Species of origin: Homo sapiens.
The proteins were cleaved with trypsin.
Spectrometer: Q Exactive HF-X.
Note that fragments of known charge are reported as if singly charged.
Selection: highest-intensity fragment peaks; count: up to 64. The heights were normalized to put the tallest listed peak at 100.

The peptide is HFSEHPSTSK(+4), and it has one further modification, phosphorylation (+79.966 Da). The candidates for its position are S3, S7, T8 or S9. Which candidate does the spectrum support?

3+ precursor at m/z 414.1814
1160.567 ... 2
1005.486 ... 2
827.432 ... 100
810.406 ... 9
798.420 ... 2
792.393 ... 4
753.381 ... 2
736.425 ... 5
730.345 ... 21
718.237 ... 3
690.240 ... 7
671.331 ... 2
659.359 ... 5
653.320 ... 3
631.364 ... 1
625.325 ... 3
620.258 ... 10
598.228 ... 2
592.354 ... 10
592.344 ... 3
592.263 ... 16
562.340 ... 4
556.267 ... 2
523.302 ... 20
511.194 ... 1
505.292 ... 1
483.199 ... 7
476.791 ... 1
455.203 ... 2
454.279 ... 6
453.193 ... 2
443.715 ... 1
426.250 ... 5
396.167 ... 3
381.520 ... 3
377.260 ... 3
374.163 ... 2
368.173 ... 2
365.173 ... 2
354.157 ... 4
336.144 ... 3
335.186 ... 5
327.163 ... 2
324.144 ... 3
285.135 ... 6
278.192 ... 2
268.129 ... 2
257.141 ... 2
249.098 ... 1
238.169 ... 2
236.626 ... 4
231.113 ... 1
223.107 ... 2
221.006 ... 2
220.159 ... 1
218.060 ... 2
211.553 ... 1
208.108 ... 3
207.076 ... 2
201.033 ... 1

Ion evidence (y4 at 426.250, y5 at 523.302 and b5 at 718.237) fits S3, not S7. The fragment evidence, y4 at 426.250, y5 at 523.302 and b5 at 718.237, agrees with S3 but not with T8. Judged by y4 at 426.250, y5 at 523.302 and b5 at 718.237, the fit is to S3 and not to S9. So it is S3: HFS(ph)EHPSTSK(+4).

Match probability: 99%
Annotation: 238.169 y2 | 426.250 y4 | 523.302 y5 | 285.135 b2 | 718.237 b5 | 220.159 y2-H2O | 505.292 y5-H2O | 1005.486 y9-H3PO4 | 354.157 b3-H3PO4 | 483.199 b4-H3PO4 | 620.258 b5-H3PO4 | 257.141 a2 | 690.240 a5 | 381.520 precursor-H3PO4+++